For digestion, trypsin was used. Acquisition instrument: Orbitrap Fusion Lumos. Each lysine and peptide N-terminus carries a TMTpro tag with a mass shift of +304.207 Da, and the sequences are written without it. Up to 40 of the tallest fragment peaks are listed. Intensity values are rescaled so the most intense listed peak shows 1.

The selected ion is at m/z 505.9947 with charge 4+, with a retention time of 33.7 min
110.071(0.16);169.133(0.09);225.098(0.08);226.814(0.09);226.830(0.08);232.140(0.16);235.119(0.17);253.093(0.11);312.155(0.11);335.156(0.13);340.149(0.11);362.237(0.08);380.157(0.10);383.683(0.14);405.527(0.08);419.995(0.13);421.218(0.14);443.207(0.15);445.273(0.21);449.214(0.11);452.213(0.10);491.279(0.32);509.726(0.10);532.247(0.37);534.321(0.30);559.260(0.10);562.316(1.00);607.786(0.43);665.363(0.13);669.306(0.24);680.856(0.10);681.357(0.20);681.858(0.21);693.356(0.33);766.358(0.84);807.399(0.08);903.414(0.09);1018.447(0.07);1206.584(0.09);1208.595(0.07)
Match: GT(fo)AMNPVDHPHGGGEGR
Posterior probability: 90%
Runners-up: -
Modified residues: formylation on T2
Precursor error: -0.4 ppm
Precursor neutral mass: 2019.950 Da
Annotation:
* 232.140 = y2
* 532.247 = y6
* 669.306 = y7
* 335.156 = y7++
* 766.358 = y8
* 383.683 = y8++
* 903.414 = y9
* 452.213 = y9++
* 1018.447 = y10
* 509.726 = y10++
* 559.260 = y11++
* 607.786 = y12++
* 405.527 = y12+++
* 362.237 = b1
* 491.279 = b2
* 562.316 = b3
* 693.356 = b4
* 807.399 = b5
* 443.207 = y9-H2O++
* 534.321 = a3
* 665.363 = a4
* 225.098 = int DH-CO
* 235.119 = int HP
* 253.093 = int DH
* 312.155 = int PVD
* 449.214 = int PVDH
* 110.071 = imm H